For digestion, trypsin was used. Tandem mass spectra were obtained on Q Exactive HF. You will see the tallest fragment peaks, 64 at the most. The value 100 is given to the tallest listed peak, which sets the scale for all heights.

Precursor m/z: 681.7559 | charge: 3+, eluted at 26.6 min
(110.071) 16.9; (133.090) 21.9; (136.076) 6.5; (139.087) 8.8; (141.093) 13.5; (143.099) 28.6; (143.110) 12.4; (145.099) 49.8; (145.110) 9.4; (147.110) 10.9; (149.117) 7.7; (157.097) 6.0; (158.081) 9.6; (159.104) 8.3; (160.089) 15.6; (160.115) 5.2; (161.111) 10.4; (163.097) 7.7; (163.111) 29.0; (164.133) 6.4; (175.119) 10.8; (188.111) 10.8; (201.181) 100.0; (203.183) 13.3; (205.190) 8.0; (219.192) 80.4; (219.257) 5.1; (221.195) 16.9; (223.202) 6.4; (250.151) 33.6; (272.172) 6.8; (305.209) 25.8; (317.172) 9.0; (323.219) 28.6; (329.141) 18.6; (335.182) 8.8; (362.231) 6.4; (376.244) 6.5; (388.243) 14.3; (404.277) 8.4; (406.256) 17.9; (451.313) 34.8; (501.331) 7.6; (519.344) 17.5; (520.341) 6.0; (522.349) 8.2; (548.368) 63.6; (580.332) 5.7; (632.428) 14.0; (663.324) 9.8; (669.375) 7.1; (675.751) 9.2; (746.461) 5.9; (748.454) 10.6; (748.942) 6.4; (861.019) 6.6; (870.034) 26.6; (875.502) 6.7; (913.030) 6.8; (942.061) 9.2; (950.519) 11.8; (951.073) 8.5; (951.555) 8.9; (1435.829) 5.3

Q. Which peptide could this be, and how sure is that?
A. [+304.2054]-TIINESTK[+304.2054]PK[+304.2054]
Confidence in the match: 99%

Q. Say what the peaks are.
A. 305.21 [intact tag], 406.26 [b1], 451.31 [y1], 501.33 [b2-H2O], 519.34 [b2], 548.37 [y2], 632.43 [b3], 675.75 [prec-H2O^3+], 746.46 [b4], 748.45 [b8^2+], 875.50 [b5]

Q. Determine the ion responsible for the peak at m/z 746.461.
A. The ion b4 accounts for m/z 746.461: the first 4 residues (TIIN), charge 1+.

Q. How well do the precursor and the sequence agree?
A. The error is -2.2 ppm, given a calculated m/z of 681.7574.

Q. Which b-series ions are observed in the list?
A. b1, b2, b3, b4, b5 and b8.

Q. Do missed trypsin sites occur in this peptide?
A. Missed cleavages: none.